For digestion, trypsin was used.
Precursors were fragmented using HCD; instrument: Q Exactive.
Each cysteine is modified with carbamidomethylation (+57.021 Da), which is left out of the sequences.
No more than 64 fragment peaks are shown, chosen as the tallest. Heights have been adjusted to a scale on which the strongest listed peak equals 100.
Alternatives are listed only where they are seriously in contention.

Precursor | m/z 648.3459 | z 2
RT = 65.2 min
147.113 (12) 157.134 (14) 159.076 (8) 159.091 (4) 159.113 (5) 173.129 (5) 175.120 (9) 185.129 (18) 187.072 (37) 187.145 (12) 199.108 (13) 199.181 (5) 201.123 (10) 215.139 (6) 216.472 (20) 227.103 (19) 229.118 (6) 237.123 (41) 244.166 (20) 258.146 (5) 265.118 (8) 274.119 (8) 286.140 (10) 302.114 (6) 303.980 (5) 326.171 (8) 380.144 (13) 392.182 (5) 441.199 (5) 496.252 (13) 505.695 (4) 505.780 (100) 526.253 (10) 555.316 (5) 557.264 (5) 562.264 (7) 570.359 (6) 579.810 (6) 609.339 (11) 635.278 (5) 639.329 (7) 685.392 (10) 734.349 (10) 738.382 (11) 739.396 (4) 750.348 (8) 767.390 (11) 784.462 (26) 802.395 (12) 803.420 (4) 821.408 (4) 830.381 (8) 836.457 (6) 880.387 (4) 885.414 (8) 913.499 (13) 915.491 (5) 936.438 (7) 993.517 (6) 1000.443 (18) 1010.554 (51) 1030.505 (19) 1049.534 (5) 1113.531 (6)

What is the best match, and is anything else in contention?
GEVPEVDVNLPK (0.99)

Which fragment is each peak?
505.78 (y_9++), 1010.55 (y_9), 187.07 (b_2), 784.46 (y_7), 244.17 (y_2), 227.10 (int PE), 913.50 (y_8), 199.11 (int PE-CO), 147.11 (y_1), 685.39 (y_6), 286.14 (b_3), 201.12 (int EV-CO), 159.08 (a_2), 326.17 (int EVP), 570.36 (y_5), 229.12 (int EV), 993.52 (y_9-NH3), 555.32 (y_10++), 441.20 (int PEVD), 258.15 (a_3)
Apparently also in the isolation window: LALDM[Oxidation]EISAYR, charge 2, m/z 649.33; its peaks: 175.12 (y_1), 185.13 (b_2), 496.25 (y_4), 609.34 (y_5), 738.38 (y_6), 885.41 (y_7), 1000.44 (y_8), 1113.53 (y_9)